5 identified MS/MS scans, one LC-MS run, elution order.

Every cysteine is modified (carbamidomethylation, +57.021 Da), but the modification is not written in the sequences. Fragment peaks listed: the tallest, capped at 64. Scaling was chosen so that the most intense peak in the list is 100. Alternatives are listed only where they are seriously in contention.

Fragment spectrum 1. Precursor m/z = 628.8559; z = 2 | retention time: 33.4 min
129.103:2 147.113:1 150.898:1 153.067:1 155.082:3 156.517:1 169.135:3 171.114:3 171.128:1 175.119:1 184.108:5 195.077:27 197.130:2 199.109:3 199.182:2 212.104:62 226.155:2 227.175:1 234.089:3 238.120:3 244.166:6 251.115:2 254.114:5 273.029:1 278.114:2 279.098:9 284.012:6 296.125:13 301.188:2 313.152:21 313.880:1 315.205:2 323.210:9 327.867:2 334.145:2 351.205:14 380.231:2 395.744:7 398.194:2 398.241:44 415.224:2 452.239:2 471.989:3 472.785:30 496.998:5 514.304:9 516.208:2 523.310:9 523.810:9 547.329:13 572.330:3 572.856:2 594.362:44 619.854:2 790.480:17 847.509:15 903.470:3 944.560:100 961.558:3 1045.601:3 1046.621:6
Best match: NPTPGPVPVPGPK - very high
Calculated monoisotopic mass: 1255.6925 Da | Precursor error: +3.8 ppm
Peak assignments: y10 at 944.56, b2 at 212.10, y6 at 594.36, y4 at 398.24, y10^2 at 472.79, b2-NH3 at 195.08, b3 at 313.15, y8 at 790.48, y9 at 847.51, int(PGPV) at 351.21, b3-NH3 at 296.13, int(PGPVPV) at 547.33, y11^2 M+1 at 523.81, y11-H2O^2 at 514.30, y11^2 at 523.31, y8^2 at 395.74, y2 at 244.17, a2 at 184.11, int(PT-CO) at 171.11, y11 at 1045.60, int(PT) at 199.11, int(PG) at 155.08, int(PV-CO) at 169.14, p-H2O^2 at 619.85, y3 at 301.19, int(PV) at 197.13, y4-H2O at 380.23, y1-H2O at 129.10, y2-H2O at 226.16, y1 at 147.11

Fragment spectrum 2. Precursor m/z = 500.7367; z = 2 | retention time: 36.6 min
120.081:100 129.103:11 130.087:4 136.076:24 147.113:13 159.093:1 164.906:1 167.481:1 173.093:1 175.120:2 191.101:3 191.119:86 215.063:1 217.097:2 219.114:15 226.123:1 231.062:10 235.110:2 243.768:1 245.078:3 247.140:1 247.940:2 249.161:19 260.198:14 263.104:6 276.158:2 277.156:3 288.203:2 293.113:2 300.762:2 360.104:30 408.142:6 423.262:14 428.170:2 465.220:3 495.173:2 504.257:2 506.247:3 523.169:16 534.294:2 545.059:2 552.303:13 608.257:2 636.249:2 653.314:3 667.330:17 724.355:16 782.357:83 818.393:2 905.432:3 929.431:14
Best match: AFDDEYLK - very high
Calculated monoisotopic mass: 999.4549 Da | Precursor error: +3.9 ppm
Peak assignments: F immonium at 120.08, a2 at 191.12, y6 at 782.36, int(DDE) at 360.10, Y immonium at 136.08, int(YL-CO) at 249.16, y5 at 667.33, int(DDEY) at 523.17, b2 at 219.11, y2 at 260.20, y7 at 929.43, y3 at 423.26, y1 at 147.11, y4 at 552.30, y1-H2O at 129.10, int(DD) at 231.06, int(FD) at 263.10, int(DEY) at 408.14, y1-NH3 at 130.09, int(YL) at 277.16, int(DE) at 245.08, y7^2 at 465.22, int(EY) at 293.11, y4-H2O at 534.29, int(FD-CO) at 235.11

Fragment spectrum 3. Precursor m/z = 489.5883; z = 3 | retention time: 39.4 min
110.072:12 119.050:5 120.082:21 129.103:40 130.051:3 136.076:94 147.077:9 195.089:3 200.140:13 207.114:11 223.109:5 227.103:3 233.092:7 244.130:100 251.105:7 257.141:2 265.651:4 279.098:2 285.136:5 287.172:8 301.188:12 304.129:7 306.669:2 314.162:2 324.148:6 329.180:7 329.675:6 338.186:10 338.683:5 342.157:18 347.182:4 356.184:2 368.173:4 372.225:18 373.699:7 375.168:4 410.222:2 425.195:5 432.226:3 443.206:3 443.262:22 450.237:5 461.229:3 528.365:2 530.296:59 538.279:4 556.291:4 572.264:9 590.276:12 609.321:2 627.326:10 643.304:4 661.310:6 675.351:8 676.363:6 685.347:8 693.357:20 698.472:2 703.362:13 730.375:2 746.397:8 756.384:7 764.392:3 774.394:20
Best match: FGHFTLAYSAKPQ - very high
Calculated monoisotopic mass: 1465.7354 Da | Precursor error: +5.2 ppm
Peak assignments: y2 at 244.13, Y immonium at 136.08, y5 at 530.30, y4 at 443.26, F immonium at 120.08, b7 at 774.39, y6 at 693.36, b3 at 342.16, y3 at 372.23, int(AK) at 200.14, b6 at 703.36, b5 at 590.28, H immonium at 110.07, y1 at 147.08, b5-H2O at 572.26, int(SAK) at 287.17, b6-H2O at 685.35, y6-H2O at 675.35, a7 at 746.40, b7-H2O at 756.38, int(YS) at 251.11, y7-H2O^2 at 373.70, int(YS-H2O) at 233.09, b3-H2O at 324.15, int(YS-CO) at 223.11, int(YSAK) at 450.24, int(HF) at 285.14, y6^2 at 347.18, y5^2 at 265.65, int(GH) at 195.09, y1-NH3 at 130.05, y2-NH3 at 227.10, int(GHFT) at 443.21, y7 at 764.39, y5-NH3^2 at 257.14, a3 at 314.16

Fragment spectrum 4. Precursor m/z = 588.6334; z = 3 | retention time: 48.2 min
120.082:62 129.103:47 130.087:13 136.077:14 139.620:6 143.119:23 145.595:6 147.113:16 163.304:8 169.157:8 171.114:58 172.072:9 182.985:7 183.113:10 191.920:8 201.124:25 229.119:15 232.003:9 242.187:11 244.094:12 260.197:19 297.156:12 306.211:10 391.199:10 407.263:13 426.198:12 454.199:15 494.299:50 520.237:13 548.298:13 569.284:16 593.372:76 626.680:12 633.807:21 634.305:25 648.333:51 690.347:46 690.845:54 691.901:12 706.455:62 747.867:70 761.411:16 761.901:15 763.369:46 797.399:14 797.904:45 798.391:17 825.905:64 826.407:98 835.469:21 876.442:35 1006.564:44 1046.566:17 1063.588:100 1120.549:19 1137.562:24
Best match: LGVDIENFLDKESER - very high
Calculated monoisotopic mass: 1762.8737 Da | Precursor error: +2.6 ppm
Peak assignments: y14^2 M+1 at 826.41, y12^2 at 747.87, y14^2 at 825.91, F immonium at 120.08, b2 at 171.11, y11^2 M+1 at 690.85, y5 at 648.33, y11^2 at 690.35, y6 at 763.37, y7 at 876.44, y10^2 M+1 at 634.31, y9 at 1137.56, a2 at 143.12, y10^2 at 633.81, y9-NH3 at 1120.55, y9^2 at 569.28, y13^2 at 797.40, y4 at 520.24, a3 at 242.19, y3 at 391.20

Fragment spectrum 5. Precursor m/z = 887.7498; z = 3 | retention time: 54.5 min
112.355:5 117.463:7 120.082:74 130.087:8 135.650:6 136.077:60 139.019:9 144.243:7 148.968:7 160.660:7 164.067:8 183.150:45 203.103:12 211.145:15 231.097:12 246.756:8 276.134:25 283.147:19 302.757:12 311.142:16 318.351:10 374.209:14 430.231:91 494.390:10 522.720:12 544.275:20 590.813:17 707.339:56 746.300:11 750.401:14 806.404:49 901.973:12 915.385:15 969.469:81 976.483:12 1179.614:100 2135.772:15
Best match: (ac)-ENCIENLEYFQPIYVYNPGEK - high
Calculated monoisotopic mass: 2660.2105 Da | Precursor error: +6.4 ppm
Peak assignments: y10 at 1179.61, y4 at 430.23, y8 at 969.47, F immonium at 120.08, Y immonium at 136.08, y6 at 707.34, y7 at 806.40, int(PI-CO) at 183.15, int(FQ) at 276.13, y5 at 544.28, int(YF-CO) at 283.15, int(YF) at 311.14, int(PI) at 211.15, b7 at 915.39, int(PIY) at 374.21, y1-NH3 at 130.09

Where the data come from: The origin of the sample is Homo sapiens. Dissociation method: HCD.